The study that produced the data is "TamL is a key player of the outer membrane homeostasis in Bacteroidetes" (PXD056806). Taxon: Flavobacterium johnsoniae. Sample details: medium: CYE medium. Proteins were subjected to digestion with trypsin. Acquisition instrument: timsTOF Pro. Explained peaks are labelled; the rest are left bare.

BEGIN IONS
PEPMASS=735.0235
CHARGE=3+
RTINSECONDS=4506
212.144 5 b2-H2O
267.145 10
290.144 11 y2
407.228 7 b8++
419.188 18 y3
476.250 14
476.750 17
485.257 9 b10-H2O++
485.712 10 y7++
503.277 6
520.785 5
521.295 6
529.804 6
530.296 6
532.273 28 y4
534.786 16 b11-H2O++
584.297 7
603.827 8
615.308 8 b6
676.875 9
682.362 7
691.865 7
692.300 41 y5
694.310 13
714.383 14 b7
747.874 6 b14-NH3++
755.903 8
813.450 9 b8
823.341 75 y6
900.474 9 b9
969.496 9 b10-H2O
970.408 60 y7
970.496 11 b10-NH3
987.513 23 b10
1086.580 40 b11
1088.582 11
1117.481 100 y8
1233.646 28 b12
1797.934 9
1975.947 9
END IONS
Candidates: {"TKPNSSVVSSVFFMC(+57.02)LEDR": "99%"}
Mods: carbamidomethylation on C15; Molecular formula: C95H151N25O31S2; Error: +1.7 ppm; Backbone bonds with an ion: 12 of 18; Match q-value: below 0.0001; Measured neutral mass: 2202.049 Da; Residues whose order the peaks leave open: T1-S6, D18-R19